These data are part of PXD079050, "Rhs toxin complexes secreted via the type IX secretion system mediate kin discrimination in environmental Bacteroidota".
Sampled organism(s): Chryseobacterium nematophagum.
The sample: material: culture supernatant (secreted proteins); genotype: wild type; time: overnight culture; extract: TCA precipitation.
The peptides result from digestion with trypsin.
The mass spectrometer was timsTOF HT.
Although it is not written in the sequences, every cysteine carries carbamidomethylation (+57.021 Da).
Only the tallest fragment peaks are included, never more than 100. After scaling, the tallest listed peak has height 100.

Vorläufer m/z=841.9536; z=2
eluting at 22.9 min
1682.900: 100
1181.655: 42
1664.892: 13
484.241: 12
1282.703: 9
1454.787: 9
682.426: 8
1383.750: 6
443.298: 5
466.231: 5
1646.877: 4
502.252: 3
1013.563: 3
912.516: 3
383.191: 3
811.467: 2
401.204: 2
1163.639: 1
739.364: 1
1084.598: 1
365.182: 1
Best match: EVATTPATTEPAAPAKK (0.99)
Error: +2.4 ppm
Backbone bonds with an ion: 10 of 16
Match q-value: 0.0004
Protein: DUF1573 domain-containing protein (D1632_06425, A0A3M7LBB2)
Residues: 125-141
Neutral mass: 1681.893 Da
Specificity: one end was not made by the enzyme
Order taken from the database: E1-V2, P11-A13, P14-K17
Peak annotations:
383.19  b(4)-H2O+
401.20  b(4)+
443.30  y(4)+
484.24  b(5)-H2O+
502.25  b(5)+
682.43  y(7)+
811.47  y(8)+
912.52  y(9)+
1013.56  y(10)+
1084.60  y(11)+
1163.64  y(12)-H2O+
1181.66  y(12)+
1282.70  y(13)+
1383.75  y(14)+
1454.79  y(15)+
1682.90  prec+